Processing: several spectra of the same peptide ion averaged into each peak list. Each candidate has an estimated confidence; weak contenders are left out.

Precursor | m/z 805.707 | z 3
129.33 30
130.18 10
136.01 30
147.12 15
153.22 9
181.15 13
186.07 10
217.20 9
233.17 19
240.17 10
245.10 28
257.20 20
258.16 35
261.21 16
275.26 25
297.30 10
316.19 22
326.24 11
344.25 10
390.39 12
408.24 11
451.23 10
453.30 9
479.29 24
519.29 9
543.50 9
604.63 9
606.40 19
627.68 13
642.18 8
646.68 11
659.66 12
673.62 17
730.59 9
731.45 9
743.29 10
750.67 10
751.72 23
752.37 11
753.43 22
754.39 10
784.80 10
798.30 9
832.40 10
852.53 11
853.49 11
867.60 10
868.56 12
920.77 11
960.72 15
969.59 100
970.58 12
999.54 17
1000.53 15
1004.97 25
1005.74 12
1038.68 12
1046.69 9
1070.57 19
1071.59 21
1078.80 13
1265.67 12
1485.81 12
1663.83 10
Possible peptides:
* YPM[Oxidation]APGGIQGYGHAFVFSEDQK (99%)
PTMs: oxidation on M3
Elemental formula: C110H155N27O33S
Monoisotopic mass: 2414.1001 Da
Explained intensity: 43%
Peak annotations: 147.12 -> y1, 275.26 -> y2, 390.39 -> y3, 519.29 -> y4, 606.40 -> y5, 753.43 -> y6, 852.53 -> y7, 999.54 -> y8, 1070.57 -> y9, 743.29 -> y13^2, 920.77 -> y17^2, 646.68 -> y18^3, 751.72 -> y21^3, 261.21 -> b2, 408.24 -> b3, 479.29 -> b4, 673.62 -> b13^2, 257.20 -> y2-H2O, 258.16 -> y2-NH3, 233.17 -> a2, 129.33 -> y1-H2O or y2-H2O^2, 604.63 -> y10^2 or b12^2, 136.01 -> imm Y, 754.39 -> y6 iso1

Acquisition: Species sampled: Zea mays. The spectra were recorded with HCD fragmentation. Fragment tolerance: 0.5 m/z.